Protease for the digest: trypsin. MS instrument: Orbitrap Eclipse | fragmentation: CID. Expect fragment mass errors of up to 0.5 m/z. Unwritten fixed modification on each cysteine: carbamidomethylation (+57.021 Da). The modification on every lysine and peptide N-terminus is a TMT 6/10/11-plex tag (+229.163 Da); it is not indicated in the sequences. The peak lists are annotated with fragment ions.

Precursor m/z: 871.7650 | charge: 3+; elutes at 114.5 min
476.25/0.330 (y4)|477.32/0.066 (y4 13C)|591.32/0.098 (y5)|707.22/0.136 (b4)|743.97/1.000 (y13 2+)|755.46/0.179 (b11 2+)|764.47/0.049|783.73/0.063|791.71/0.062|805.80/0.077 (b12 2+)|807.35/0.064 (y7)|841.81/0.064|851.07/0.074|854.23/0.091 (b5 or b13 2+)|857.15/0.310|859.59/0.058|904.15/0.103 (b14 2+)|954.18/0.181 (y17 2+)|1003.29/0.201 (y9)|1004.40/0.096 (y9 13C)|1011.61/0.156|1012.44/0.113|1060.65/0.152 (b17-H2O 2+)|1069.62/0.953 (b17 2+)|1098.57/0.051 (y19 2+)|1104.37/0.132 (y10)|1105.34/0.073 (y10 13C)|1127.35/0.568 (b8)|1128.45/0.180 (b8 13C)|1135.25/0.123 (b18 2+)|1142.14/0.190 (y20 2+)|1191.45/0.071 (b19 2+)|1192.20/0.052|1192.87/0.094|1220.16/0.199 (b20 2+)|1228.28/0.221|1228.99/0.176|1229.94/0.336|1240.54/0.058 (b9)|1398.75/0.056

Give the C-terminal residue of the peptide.
The residue is arginine (R).

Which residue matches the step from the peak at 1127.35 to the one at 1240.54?
Spacing 113.19 -> leucine or isoleucine (L/I), residue mass 113.08.

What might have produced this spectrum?
TSCEFTGDILRTPVSEDMLGR
Confidence: very high, 99%
Other possibilities: none found

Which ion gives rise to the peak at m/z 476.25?
The peak at m/z 476.25 belongs to y4, i.e. the last 4 residues (MLGR), charge 1+.